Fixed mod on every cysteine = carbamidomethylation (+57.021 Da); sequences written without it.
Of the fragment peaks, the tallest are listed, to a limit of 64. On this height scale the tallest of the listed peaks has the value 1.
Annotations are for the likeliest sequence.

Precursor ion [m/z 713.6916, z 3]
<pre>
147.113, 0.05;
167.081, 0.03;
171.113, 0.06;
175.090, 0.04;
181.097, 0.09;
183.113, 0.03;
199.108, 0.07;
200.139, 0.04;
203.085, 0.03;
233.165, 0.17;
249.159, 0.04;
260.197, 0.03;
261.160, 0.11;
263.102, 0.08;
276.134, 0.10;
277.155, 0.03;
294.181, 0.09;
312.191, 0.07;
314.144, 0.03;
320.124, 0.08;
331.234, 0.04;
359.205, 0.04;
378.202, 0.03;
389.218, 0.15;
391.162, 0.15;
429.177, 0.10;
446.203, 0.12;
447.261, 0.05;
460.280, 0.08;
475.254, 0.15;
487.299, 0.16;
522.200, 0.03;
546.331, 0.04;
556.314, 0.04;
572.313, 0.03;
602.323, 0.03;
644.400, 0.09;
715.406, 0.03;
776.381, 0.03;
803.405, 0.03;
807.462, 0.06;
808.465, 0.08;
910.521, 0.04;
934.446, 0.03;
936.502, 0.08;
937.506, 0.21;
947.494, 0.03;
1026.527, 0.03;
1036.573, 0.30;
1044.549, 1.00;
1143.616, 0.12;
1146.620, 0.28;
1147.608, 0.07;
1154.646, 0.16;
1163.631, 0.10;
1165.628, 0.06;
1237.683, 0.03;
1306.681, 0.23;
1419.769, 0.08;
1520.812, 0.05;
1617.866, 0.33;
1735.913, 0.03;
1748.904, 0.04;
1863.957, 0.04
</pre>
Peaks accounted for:
359.205 → y3 +PSR
487.299 → y4 +K
602.323 → y5 +D
715.406 → y6 +L
947.494 → y8 +TM
1044.549 → y9 +P
1143.616 → y10 +V
572.313 → y10++
1306.681 → y11 +Y
1419.769 → y12 +I
1520.812 → y13 +T
1617.866 → y14 +P
1748.904 → y15 +M
276.134 → b3 +AGF
391.162 → b4 +D
522.200 → b5 +M
171.113 → internal PT-CO
181.097 → internal PT-H2O
199.108 → internal PT
249.159 → internal IY-CO
263.102 → internal FD
277.155 → internal IY
294.181 → internal PTI-H2O
312.191 → internal PTI
320.124 → internal GFD
378.202 → internal TIY
475.254 → internal PTIY
Call: AGFDMPTIYVPTMLDKPSR - 99%
Formula: C96H151N23O28S2 | Precursor mass error: -0.5 ppm | Protein: Dynamin N-terminal domain-containing protein (NEMVEDRAFT_v1g171246, A7SJH7) | Protein positions: 244-262 | Measured neutral mass: 2138.053 Da

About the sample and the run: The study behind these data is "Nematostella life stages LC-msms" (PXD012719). Sample from Nematostella vectensis. The study compares proteomes, especially toxin abundances, across life stages of the sea anemone Nematostella vectensis. Unfertilized eggs (4 replicates) were re-run separately from other stages to avoid carry-over of abundant adult toxins, and one adult female sample was re-run for comparability with the earlier dataset. The digesting enzyme was trypsin. Acquisition was done on Q Exactive. The software merged each recognised isotope cluster into one peak at charge 1.